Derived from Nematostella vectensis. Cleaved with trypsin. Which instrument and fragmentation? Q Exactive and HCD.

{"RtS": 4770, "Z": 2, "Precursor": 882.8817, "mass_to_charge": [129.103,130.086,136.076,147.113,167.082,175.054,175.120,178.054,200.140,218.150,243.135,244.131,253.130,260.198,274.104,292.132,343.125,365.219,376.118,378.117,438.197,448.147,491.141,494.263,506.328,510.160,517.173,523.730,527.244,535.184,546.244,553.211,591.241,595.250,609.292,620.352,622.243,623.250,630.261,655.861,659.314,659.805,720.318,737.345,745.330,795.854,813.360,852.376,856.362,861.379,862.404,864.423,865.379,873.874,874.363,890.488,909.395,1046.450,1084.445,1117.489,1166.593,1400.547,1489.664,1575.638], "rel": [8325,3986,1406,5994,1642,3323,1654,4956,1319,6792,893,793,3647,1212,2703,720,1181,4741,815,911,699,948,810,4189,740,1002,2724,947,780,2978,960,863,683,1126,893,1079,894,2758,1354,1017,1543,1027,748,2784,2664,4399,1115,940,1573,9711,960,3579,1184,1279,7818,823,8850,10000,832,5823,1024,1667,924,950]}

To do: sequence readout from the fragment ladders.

Neutral precursor mass: 1763.749 Da, from m/z 882.8817 at charge 2+.

Take water plus a proton (19.018) as the start and read the y series from the C-terminus:
y1 147.113: +128.095 = K
y2 218.150: +71.037 = A
y3 365.219: +147.069 = F
y4 494.263: +129.044 = E
y5 609.292: +115.029 = D
y6 737.345: +128.053 = Q
y7 852.376: +115.031 = D
y8 909.395: +57.019 = G
y9 1046.450: +137.055 = H
y10 1117.489: +71.039 = A
y? 1489.664: +372.175 = a gap consistent with W + W
Between the last y ion and the whole peptide (MH+): 275.09 = maybe M(+15.99) + Q; order not shown

b ions: N-terminus first, starting mass one proton (1.007):
b? 175.054: +174.047 = a gap consistent with S + S
b? 448.147: +273.093 = maybe S + W; order not shown
b? 535.184: +87.037 = S
b? 856.362: +321.178 = a gap, left open
b? 1400.547: +544.185 = a gap, left open
Difference between MH+ less water and the last b ion: 346.20 = a gap, left open

b 175.054 plus y 1489.664 differs from the neutral mass plus two protons by 101.05 = T
b 448.147 plus y 1489.664 differs from the neutral mass plus two protons by 172.05 = maybe D + G; order not shown
b 535.184 plus y 1117.489 differs from the neutral mass plus two protons by 113.09 = L/I

Combined: (174.047 Da)T(172.05 Da)SLAHGDQDEFAK. These steps give only the mass of each gap. Mass does not tell L from I, so L stands for either.

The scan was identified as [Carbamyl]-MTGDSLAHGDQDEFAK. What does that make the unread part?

Gap 174.047 -> [Carbamyl]-M (174.046)
Gap 172.05 -> GD (172.048)
Its calculated mass is 1763.742 Da, and the precursor gives 1763.749.

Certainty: strong
Assigned peaks:
147.113 → y1
218.150 → y2
365.219 → y3
494.263 → y4
609.292 → y5
737.345 → y6
852.376 → y7
909.395 → y8
1046.450 → y9
523.730 → y9^2+
1117.489 → y10
659.314 → y12^2+
1489.664 → y14
745.330 → y14^2+
795.854 → y15^2+
175.054 → b1
448.147 → b4
535.184 → b5
856.362 → b8
1400.547 → b13
129.103 → y1-H2O
130.086 → y1-NH3
200.140 → y2-H2O
720.318 → y6-NH3
517.173 → b5-H2O
630.261 → b6-H2O
873.874 → precursor-H2O^2+
874.363 → precursor-NH3^2+
274.104 → int. TGD